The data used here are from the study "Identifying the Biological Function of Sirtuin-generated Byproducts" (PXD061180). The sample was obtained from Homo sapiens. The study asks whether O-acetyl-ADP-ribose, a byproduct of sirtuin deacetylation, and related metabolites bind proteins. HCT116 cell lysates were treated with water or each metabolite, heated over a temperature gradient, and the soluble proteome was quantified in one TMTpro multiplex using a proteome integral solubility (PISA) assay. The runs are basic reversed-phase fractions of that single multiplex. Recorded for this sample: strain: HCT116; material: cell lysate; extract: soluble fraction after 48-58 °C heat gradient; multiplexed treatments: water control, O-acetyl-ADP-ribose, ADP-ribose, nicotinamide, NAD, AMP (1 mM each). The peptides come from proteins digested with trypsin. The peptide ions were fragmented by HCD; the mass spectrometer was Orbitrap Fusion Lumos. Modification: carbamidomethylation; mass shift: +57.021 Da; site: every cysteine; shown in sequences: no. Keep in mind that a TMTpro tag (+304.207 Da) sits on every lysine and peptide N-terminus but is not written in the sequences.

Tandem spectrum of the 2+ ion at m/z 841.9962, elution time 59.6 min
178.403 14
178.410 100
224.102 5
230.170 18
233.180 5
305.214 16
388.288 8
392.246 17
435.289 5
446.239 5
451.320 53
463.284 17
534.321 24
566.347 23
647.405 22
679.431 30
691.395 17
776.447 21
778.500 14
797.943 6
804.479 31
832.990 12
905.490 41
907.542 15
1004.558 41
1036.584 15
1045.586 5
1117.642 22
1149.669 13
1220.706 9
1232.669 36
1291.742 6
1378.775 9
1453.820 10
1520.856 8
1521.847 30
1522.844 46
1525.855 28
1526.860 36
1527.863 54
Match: SAALEEVLDK (prob. 99%)
Calculated mass: 1681.9747 Da | Mass error: +1.8 ppm | Share of listed intensity explained: 51% | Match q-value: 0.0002 | From protein: Exportin-4 (XPO4, Q9C0E2) | Protein positions: 385-394
Interpreted peaks: 305.214: whole tag | 392.246: b1 | 435.289: a2 | 451.320: y1 | 463.284: b2 | 534.321: b3 | 566.347: y2 | 647.405: b4 | 679.431: y3 | 776.447: b5 | 778.500: y4 | 832.990: prec-18(2+) | 905.490: b6 | 907.542: y5 | 1004.558: b7 | 1036.584: y6 | 1117.642: b8 | 1149.669: y7 | 1220.706: y8 | 1232.669: b9 | 1291.742: y9